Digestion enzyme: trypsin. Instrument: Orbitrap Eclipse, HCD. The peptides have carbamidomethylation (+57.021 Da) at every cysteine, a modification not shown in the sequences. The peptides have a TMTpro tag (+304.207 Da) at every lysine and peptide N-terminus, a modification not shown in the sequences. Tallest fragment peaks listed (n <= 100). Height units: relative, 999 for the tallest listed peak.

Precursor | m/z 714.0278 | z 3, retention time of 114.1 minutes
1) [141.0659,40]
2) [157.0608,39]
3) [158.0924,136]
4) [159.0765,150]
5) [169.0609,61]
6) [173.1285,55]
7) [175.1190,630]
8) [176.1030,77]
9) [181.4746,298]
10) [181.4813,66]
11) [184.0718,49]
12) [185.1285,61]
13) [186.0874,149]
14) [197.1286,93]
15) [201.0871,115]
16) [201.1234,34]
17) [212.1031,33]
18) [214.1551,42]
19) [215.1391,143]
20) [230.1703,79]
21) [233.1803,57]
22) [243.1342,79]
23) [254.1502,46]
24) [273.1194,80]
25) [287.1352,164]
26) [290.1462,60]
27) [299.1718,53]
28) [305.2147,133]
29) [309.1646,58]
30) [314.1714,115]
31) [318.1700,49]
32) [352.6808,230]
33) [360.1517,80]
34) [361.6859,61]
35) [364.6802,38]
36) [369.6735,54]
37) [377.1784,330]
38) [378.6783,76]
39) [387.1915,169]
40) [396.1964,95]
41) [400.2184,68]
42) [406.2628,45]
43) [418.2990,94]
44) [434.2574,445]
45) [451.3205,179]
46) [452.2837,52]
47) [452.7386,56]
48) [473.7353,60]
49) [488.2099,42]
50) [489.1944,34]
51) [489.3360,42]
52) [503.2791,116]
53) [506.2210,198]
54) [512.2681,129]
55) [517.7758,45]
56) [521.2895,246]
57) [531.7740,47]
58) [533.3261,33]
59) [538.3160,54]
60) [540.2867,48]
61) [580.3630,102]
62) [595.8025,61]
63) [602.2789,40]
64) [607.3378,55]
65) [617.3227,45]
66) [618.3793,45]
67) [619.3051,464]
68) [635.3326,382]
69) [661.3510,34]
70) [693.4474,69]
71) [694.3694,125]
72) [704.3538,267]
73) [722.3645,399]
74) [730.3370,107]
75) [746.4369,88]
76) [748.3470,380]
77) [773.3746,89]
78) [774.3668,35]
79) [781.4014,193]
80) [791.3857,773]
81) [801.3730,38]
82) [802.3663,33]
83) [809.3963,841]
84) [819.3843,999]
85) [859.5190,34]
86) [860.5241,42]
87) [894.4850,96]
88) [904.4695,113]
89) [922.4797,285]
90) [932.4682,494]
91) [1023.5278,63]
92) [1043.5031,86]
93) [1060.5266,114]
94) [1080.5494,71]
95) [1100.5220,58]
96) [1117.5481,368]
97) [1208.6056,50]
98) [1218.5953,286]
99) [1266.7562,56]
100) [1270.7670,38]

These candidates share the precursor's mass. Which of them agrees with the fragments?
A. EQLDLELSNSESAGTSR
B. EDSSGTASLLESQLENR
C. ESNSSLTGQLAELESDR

It is C, ESNSSLTGQLAELESDR. Matching the b and y ions to the spectrum gives 2 for A, 2 for B and 20 for C.

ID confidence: confident
What each peak is: int TG-H2O = 141.07, y1-NH3 = 158.09, int TG = 159.08, int SL-CO = 173.13, y1 = 175.12, int LA = 185.13, int GQ = 186.09, int LT-H2O = 197.13, int AE = 201.09, int SL = 201.12, int LT = 215.14, int EL = 243.13, y2-NH3 = 273.12, int TGQ = 287.14, y2 = 290.15, int GQL = 299.17, cleaved tag = 305.21, int LAE = 314.17, y3-NH3 = 360.15, y3 = 377.18, int LTGQ = 400.22, a1 = 406.26, b1 = 434.26, y4-H2O = 488.21, y4-NH3 = 489.19, b2-H2O = 503.28, y4 = 506.22, b2 = 521.29, y5-NH3 = 602.28, a3 = 607.34, b3-H2O = 617.32, y5 = 619.31, b3 = 635.33, a4 = 694.37, b4-H2O = 704.35, b4 = 722.36, y6-H2O = 730.34, y6 = 748.35, a5 = 781.40, b5-H2O = 791.39, y7-H2O = 801.37, b5 = 809.40, y7 = 819.38, a6 = 894.49, b6-H2O = 904.47, b6 = 922.48, y8 = 932.47, b7 = 1023.53, y9-NH3 = 1043.50, y9 = 1060.53, b8 = 1080.55, y10-NH3 = 1100.52, y10 = 1117.55, b9 = 1208.61, y11 = 1218.60
Looks chimeric with: IAEQLGEGDEVIEK [z=3] - y1 = 451.32, b2 = 489.34, y2 = 580.36, b3 = 618.38, y3 = 693.45, b4 = 746.44, b5 = 859.52